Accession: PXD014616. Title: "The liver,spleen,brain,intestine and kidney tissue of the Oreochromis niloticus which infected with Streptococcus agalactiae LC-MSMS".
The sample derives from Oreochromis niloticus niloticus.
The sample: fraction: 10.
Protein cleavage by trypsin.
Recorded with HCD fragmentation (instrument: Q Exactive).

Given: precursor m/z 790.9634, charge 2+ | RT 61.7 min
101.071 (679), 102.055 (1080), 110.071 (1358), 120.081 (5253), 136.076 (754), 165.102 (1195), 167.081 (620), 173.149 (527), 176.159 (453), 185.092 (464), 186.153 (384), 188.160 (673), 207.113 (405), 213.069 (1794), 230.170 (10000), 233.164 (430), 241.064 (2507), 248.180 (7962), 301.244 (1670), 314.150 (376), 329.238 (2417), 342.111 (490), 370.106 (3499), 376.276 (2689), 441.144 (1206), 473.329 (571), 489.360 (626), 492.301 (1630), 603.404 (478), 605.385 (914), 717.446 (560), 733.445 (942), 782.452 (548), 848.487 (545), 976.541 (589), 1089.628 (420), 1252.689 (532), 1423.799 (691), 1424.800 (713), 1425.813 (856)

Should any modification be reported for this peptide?
Yes. Reportable: a TMT 6/10/11-plex tag on the N-terminus and a TMT 6/10/11-plex tag on K9.

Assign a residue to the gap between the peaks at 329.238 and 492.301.
gap=163.063; residue=tyrosine (Y); residue mass=163.063

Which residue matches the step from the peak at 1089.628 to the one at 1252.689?
Gap of 163.061 observed, consistent with residue mass 163.063 for tyrosine (Y).

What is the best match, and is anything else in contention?
1. [TMT6plex]-VYLQMNNLK[TMT6plex] - 0.99

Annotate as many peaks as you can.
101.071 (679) imm. Q, 102.055 (1080) unassigned, 110.071 (1358) unassigned, 120.081 (5253) unassigned, 136.076 (754) imm. Y, 165.102 (1195) unassigned, 167.081 (620) unassigned, 173.149 (527) unassigned, 176.159 (453) unassigned, 185.092 (464) unassigned, 186.153 (384) unassigned, 188.160 (673) unassigned, 207.113 (405) unassigned, 213.069 (1794) unassigned, 230.170 (10000) intact tag, 233.164 (430) unassigned, 241.064 (2507) unassigned, 248.180 (7962) unassigned, 301.244 (1670) a1, 314.150 (376) unassigned, 329.238 (2417) b1, 342.111 (490) unassigned, 370.106 (3499) unassigned, 376.276 (2689) y1, 441.144 (1206) unassigned, 473.329 (571) unassigned, 489.360 (626) y2, 492.301 (1630) b2, 603.404 (478) y3, 605.385 (914) b3, 717.446 (560) y4, 733.445 (942) b4, 782.452 (548) precursor-NH3++, 848.487 (545) y5, 976.541 (589) y6, 1089.628 (420) y7, 1252.689 (532) y8, 1423.799 (691) unassigned, 1424.800 (713) unassigned, 1425.813 (856) unassigned

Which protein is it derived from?
Immunoglobulin heavy variable 6-1 (A0A669BCI2), residues 86 to 94 (not unique: other genes encoding it, 2).

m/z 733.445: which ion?
m/z 733.445 is labelled b4, which refers to the first 4 residues (VYLQ), charge 1+.